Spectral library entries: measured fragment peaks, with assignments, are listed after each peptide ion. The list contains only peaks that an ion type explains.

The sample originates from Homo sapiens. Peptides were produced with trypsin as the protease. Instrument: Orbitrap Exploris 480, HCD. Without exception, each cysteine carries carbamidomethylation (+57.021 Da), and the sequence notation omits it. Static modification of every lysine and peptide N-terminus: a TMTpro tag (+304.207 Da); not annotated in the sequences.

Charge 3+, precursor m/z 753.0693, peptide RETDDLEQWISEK
159.092 90 immonium W
217.082 6 internal TD
305.214 25 tag ion
403.720 18 b4^2+
451.320 69 y1
461.233 63 b5^2+
517.775 7 b6^2+
562.352 8 y2-H2O
580.362 22 y2
582.297 40 b7^2+
646.326 70 b8^2+
649.384 5 y3-H2O
667.394 100 y3
739.366 12 b9^2+
780.478 32 y4
806.435 12 b4
904.433 11 b5-NH3
921.459 31 b5
966.559 9 y5
1034.543 7 b6
1163.587 27 b7
1263.650 12 a8
1291.645 35 b8
Est. probability: 99%

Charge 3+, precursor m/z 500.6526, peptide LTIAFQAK
120.081 100 immonium F
191.118 6 internal AF-CO
219.113 2 internal AF
226.163 2 y1^2+
261.682 1 y2^2+
276.134 6 internal FQ
305.214 10 tag ion
390.303 4 a1
418.298 17 b1
451.320 27 y1
491.351 2 a2
519.346 39 b2
522.357 33 y2
604.435 6 a3
614.419 8 b3-H2O
632.430 34 b3
633.389 10 y3-NH3
650.416 6 y3
675.472 3 a4
703.467 38 b4
822.540 2 a5
850.535 3 b5
Est. probability: 99%

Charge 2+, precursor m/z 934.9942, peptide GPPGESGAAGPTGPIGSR
175.118 66 y1
305.215 41 tag ion
319.172 19 y3
334.241 15 a1
362.235 100 b1
586.331 28 y6
613.362 18 b4
705.853 29 y16^2+
754.383 36 y17^2+
784.431 26 y8
824.425 15 y9-NH3
841.454 22 y9
912.492 36 y10
957.493 21 b8
1127.578 72 y13
1256.607 16 y14
1410.700 53 y16
1507.754 58 y17
Est. probability: 99%